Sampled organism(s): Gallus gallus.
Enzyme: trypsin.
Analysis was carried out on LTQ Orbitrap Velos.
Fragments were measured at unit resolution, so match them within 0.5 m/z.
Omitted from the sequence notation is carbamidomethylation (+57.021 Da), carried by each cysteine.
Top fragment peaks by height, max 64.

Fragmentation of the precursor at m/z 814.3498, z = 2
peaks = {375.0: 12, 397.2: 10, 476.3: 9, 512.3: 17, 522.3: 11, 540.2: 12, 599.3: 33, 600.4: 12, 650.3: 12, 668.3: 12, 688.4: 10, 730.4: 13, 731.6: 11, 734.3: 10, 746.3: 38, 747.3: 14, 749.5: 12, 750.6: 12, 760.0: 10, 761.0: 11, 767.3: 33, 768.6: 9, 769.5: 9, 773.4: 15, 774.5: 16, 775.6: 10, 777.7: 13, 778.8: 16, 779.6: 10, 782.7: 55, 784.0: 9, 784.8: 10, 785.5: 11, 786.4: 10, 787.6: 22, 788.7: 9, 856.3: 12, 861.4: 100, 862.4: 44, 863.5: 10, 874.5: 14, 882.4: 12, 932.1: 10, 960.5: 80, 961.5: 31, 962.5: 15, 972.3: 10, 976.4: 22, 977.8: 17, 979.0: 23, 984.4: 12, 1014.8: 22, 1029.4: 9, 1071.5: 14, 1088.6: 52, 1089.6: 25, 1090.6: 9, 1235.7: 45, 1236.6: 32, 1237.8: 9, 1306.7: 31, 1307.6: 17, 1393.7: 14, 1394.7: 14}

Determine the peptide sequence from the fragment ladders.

Precursor neutral mass is 1626.685 Da (m/z 814.3498, charge state 2+).

Starting from water plus a proton (19.018), the y series reads from the C-terminus:
y(n) 397.2: +378.2 = a stretch of undetermined residues
y(n) 512.3: +115.1 = D
y(n) 599.3: +87.0 = S
y(n) 746.3: +147.0 = F
y(n) 861.4: +115.1 = D
y(n) 960.5: +99.1 = V
y(n) 1088.6: +128.1 = K/Q
y(n) 1235.7: +147.1 = F
y(n) 1306.7: +71.0 = A
y(n) 1393.7: +87.0 = S
From the last y ion to the intact peptide (MH+): 234.0 = possibly A + Y, or F + S, or H + P, or M(+15.99) + S (order not shown)

The b-ion series, read from the N-terminus, with a start of 1.007 (one proton):
b(n) 540.2: +539.2 = a stretch of undetermined residues
b(n) 668.3: +128.1 = K/Q
b(n) 767.3: +99.0 = V
b(n) 882.4: +115.1 = D
b(n) 1029.4: +147.0 = F

Combined: [gap 234.0]SAF(K/Q)VDFSD[gap 378.2]. These steps give only the mass of each gap.

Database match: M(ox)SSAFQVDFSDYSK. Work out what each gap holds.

234.0: M(ox)S, 234.067 by calculation
378.2: YSK, 378.190 by calculation
Its calculated mass is 1626.687 Da, and the precursor gives 1626.685.

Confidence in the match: 0.99
Explained peaks:
397.2  y3
512.3  y4
522.3  b5-18
540.2  b5
599.3  y5
600.4  y5 M+1
650.3  b6-18
668.3  b6
746.3  y6
747.3  y6 M+1
767.3  b7
861.4  y7
862.4  y7 M+1
882.4  b8
960.5  y8
961.5  y8 M+1
1029.4  b9
1071.5  y9-17
1088.6  y9
1089.6  y9 M+1
1235.7  y10
1236.6  y10 M+1
1306.7  y11
1307.6  y11 M+1
1393.7  y12
1394.7  y12 M+1